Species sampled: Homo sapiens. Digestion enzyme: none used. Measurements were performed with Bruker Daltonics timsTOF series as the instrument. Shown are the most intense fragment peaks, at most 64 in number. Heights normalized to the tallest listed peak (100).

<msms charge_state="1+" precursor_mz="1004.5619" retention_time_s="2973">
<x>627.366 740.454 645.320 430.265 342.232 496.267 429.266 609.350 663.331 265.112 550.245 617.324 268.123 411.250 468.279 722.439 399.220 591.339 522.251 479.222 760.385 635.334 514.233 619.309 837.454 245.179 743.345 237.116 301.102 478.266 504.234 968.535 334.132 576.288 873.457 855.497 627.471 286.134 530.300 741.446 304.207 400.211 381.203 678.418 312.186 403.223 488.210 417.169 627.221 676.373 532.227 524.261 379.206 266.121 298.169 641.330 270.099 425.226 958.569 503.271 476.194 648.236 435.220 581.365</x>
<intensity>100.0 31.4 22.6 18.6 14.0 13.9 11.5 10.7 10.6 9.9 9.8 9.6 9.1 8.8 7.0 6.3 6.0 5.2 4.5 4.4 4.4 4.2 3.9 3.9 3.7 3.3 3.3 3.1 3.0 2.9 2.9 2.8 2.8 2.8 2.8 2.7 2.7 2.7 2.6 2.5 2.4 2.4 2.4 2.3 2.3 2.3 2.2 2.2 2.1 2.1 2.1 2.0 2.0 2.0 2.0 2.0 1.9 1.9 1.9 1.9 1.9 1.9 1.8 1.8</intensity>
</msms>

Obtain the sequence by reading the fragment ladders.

For precursor m/z 1004.5619 and charge 1+: neutral mass 1003.555 Da.

y series, C-terminal end first, starting from the mass of water plus a proton (19.018):
y2 245.179: +226.161 = tentatively L/I + L/I
y3 342.232: +97.053 = P
y4 429.266: +87.034 = S
y5 530.300: +101.034 = T
y6 627.366: +97.066 = P
y7 740.454: +113.088 = L/I
Subtract the last y ion from the whole peptide (MH+): 264.11 = tentatively T + Y, order unknown

b series, reading in from the N-terminus, initial value a proton (1.007):
b2 265.112: +264.105 = tentatively T + Y, order unknown
b ion 576.288: +311.176 = an unassigned stretch
b ion 663.331: +87.043 = S
b ion 760.385: +97.054 = P
b ion 873.457: +113.072 = L/I
End of the b ladder to MH+ - H2O: 113.09 = L/I

Partial sequence: [264.105 Da]LPTSPLL. Read L as L or I.

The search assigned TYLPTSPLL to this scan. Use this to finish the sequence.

264.105: TY, 264.111 by calculation
The whole peptide comes to 1003.559 Da, against 1003.555 measured.

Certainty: firm
Explained peaks:
ion	m/z
a2	237.116
y2	245.179
b2	265.112
internal-PTS-H2O	268.123
internal-PTS	286.134
internal-SPL	298.169
internal-LPT	312.186
y3	342.232
internal-LPTS	399.220
y4-H2O	411.250
y4	429.266
internal-PTSPL	496.267
y5	530.300
b5	576.288
y6-H2O	609.350
y6	627.366
a6	635.334
b6-H2O	645.320
b6	663.331
y7-H2O	722.439
y7	740.454
y7 iso1	741.446
b7	760.385
b8	873.457